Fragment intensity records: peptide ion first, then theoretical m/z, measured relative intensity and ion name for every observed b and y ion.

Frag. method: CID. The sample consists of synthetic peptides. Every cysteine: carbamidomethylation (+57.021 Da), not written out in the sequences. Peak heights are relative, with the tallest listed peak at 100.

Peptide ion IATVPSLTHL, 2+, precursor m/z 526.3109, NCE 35
667.377 <100> = y6
867.493 <26> = y8
385.245 <24> = b4
460.764 <24> = b9 2+
185.128 <9> = b2
766.446 <9> = y7
482.297 <7> = b5
286.176 <6> = b3
334.192 <6> = y6 2+
483.293 <5> = y4
434.250 <4> = y8 2+
469.769 <4> = y9 2+
269.161 <3> = y2
920.520 <3> = b9
938.531 <3> = y9
370.208 <2> = y3

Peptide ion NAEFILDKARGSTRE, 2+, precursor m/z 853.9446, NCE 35
452.752 <100> = y8 2+
780.418 <86> = b14 2+
904.496 <71> = y8
696.883 <47> = y12 2+
688.366 <23> = b6
549.263 <19> = y5
462.198 <17> = b4
388.704 <14> = y7 2+
575.282 <14> = b5
1002.525 <14> = b9
761.405 <13> = y13 2+
803.393 <13> = b7
1158.627 <13> = b10
651.844 <9> = b12 2+
315.130 <7> = b3
702.367 <7> = b13 2+
776.401 <7> = y7
796.923 <7> = y14 2+
623.349 <6> = y11 2+
705.364 <6> = y6
510.265 <4> = y9 2+
608.328 <4> = b11 2+
405.209 <3> = y3
492.241 <3> = y4
566.807 <3> = y10 2+
579.817 <3> = b10 2+
931.488 <3> = b8
1019.523 <3> = y9
1132.607 <3> = y10
1215.648 <3> = b11
1245.691 <3> = y11
1302.680 <3> = b12

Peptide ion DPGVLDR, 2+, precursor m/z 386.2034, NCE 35
403.230 <100> = y3
369.177 <64> = b4
559.320 <38> = y5
328.690 <27> = y6 2+
270.108 <16> = b3
213.087 <14> = b2
502.298 <11> = y4
290.146 <10> = y2
482.261 <7> = b5
175.119 <6> = y1
597.288 <3> = b6
251.653 <2> = y4 2+
280.164 <2> = y5 2+

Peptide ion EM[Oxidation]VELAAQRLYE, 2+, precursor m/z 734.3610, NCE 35
660.834 <100> = b11 2+
580.309 <58> = y4
1157.598 <58> = b10
779.405 <57> = y6
850.442 <45> = y7
311.124 <43> = y2
708.367 <37> = y5
689.317 <36> = b6
579.303 <31> = b10 2+
963.526 <22> = y8
522.761 <15> = b9 2+
618.280 <15> = b5
1092.568 <15> = y9
888.413 <14> = b8
1191.637 <12> = y10
505.196 <11> = b4
596.322 <11> = y10 2+
760.355 <11> = b7
1044.514 <11> = b9
546.788 <9> = y9 2+
277.085 <8> = b2
424.208 <8> = y3
376.154 <5> = b3
482.267 <4> = y8 2+
390.206 <2> = y6 2+
425.725 <2> = y7 2+
1320.662 <1> = b11

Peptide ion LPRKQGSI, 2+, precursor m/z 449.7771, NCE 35
393.235 <100> = y7 2+
384.230 <32> = b7 2+
495.340 <6> = b4
623.399 <6> = b5
340.714 <5> = b6 2+
785.463 <5> = y7
312.203 <3> = b5 2+
367.245 <3> = b3
680.420 <3> = b6
688.410 <3> = y6
219.134 <2> = y2
344.709 <2> = y6 2+
404.214 <2> = y4
532.309 <2> = y5
276.155 <1> = y3
767.452 <1> = b7

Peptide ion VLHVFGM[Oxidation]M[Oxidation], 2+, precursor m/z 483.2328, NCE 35
800.412 <100> = b7
370.110 <71> = y3
596.355 <65> = b5
517.179 <56> = y4
449.287 <53> = b4
350.219 <41> = b3
166.053 <39> = y1
616.247 <24> = y5
653.377 <22> = b6
313.089 <21> = y2
753.306 <19> = y6
400.710 <17> = b7 2+
433.699 <15> = y7 2+
377.157 <10> = y6 2+
213.160 <9> = b2
866.390 <6> = y7
298.681 <5> = b5 2+
327.192 <3> = b6 2+
225.147 <1> = b4 2+